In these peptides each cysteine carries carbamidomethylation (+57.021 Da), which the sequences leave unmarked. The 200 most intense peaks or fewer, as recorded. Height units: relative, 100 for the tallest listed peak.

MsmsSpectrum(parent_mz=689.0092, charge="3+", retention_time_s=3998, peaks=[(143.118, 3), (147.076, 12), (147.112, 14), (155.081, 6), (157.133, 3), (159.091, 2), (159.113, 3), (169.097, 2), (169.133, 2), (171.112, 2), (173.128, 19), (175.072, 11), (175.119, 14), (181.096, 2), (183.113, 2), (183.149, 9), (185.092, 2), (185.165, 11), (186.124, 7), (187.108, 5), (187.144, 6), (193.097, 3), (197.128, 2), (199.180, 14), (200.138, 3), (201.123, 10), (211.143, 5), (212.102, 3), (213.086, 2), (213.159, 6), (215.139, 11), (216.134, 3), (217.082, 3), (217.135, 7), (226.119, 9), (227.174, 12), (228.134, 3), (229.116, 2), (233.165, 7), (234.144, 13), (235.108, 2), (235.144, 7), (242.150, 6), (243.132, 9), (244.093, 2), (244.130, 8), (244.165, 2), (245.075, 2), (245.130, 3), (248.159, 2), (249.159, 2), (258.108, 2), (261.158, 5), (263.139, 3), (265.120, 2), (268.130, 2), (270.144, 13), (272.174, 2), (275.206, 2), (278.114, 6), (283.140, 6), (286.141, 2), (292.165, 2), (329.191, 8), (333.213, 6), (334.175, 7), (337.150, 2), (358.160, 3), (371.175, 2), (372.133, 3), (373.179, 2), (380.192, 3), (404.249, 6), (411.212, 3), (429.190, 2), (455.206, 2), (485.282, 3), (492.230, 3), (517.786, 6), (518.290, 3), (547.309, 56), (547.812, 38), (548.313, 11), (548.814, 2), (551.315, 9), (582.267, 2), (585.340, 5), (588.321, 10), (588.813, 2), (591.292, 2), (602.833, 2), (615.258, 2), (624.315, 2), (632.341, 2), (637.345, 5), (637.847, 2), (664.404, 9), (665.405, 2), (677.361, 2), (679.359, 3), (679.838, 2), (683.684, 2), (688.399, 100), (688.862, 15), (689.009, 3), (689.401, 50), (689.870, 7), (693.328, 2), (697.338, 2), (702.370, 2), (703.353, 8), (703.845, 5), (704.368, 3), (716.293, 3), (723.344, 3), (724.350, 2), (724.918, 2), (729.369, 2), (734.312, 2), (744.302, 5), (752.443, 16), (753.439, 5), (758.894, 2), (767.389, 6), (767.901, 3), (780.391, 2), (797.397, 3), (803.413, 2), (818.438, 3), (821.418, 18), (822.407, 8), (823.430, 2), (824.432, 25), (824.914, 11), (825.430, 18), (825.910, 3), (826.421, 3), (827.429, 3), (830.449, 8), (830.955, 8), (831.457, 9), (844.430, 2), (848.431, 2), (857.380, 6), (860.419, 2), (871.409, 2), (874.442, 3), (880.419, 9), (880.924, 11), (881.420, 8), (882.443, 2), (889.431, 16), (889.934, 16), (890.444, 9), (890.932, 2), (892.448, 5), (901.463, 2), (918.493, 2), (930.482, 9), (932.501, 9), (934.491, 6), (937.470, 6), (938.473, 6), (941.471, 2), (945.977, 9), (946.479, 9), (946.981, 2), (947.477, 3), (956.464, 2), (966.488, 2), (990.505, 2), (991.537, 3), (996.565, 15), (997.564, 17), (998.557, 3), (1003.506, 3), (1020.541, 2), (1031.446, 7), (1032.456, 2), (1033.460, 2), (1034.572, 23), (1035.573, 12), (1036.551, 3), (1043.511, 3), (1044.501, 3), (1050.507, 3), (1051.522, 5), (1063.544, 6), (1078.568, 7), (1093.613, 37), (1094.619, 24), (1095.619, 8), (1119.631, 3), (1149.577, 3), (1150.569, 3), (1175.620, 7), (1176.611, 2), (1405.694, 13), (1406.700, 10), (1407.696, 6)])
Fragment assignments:
147.076 a2
147.112 y1
175.072 b2
216.134 y2-H2O
234.144 y2
270.144 b3-H2O
333.213 y3
358.160 internal IED
371.175 internal CPL
372.133 internal PNC
404.249 y4
492.230 internal CLFA
517.786 y9++
518.290 y9++ 13C
551.315 y5
582.267 internal PNCPL
664.404 y6
665.405 y6 13C
689.009 precursor+++
703.353 y12++
758.894 y13-NH3++
767.389 y13++
824.432 y7
824.914 y14++
825.430 y7 13C
871.409 b8
880.419 y15-H2O++
880.924 y15-NH3++
881.420 y15-NH3++ 13C
889.431 y15++
889.934 y15++ 13C
937.470 y16-NH3++
945.977 y16++
946.479 y16++ 13C
946.981 y16++ 13C2
947.477 y16++ 13C3
1031.446 b9
1032.456 b9 13C
1033.460 b9 13C2
1034.572 y9
1035.573 y9 13C
1405.694 y12
1406.700 y12 13C
1407.696 y12 13C2
Putative peptide: SSIEDKPNCPLCLFAVSK (confidence 0.99)
Elemental formula: C89H145N23O29S2
Calculated monoisotopic mass: 2064.0020 Da
Precursor mass error: +1.8 ppm
Cleavages seen: 14 of 17
From protein: Uncharacterized protein (100119722, A0A7M7G8H0)
Residues: 524-541
Measured neutral mass: 2064.006 Da

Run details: The biological source of the sample is Nasonia vitripennis. Digestion enzyme: trypsin. Analysis was carried out on Q Exactive HF.